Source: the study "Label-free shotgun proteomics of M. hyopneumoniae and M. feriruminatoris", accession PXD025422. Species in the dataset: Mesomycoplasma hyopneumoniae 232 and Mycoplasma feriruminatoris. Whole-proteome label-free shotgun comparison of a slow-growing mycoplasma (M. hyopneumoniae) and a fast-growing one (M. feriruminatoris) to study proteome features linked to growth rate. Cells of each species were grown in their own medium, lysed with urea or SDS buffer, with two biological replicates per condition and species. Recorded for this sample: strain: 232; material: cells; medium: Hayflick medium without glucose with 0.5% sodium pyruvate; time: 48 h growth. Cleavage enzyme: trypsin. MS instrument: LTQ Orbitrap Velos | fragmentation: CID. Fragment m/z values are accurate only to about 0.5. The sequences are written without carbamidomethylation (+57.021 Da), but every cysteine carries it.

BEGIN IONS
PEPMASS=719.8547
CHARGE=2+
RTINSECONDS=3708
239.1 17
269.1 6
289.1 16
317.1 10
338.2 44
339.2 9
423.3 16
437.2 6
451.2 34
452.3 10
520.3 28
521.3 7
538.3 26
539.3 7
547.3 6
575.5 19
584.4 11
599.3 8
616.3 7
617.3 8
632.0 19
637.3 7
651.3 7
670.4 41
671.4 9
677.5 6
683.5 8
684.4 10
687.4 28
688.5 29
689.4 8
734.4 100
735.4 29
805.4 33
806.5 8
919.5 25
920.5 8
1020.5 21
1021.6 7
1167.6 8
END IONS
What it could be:
#1 SAIFTNAPSIM[+15.9949]DR, almost certain, 99%
Chemical formula: C61H99N17O21S | Matched intensity: 62% | Bonds covered: 7 of 12 | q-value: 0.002 | Protein: ATP synthase subunit alpha (atpA, Q601Z7) | Protein positions: 126-138 | Species: Mesomycoplasma hyopneumoniae | Stretches of unproven order: S1-I3, S9-I10, M11-R13
Peak assignments: 437.2 y3, 637.3 y5, 734.4 y6, 805.4 y7, 919.5 y8, 1020.5 y9, 1167.6 y10, 584.4 y10(2+), 520.3 b5, 451.2 y8-H2O(2+), 632.0 y11-H2O(2+), 616.3 b6-H2O, 617.3 b6-NH3, 687.4 b7-H2O, 688.5 b7-NH3, 677.5 a7, 521.3 b5+i, 689.4 b7-NH3+i, 735.4 y6+i, 806.5 y7+i, 920.5 y8+i, 1021.6 y9+i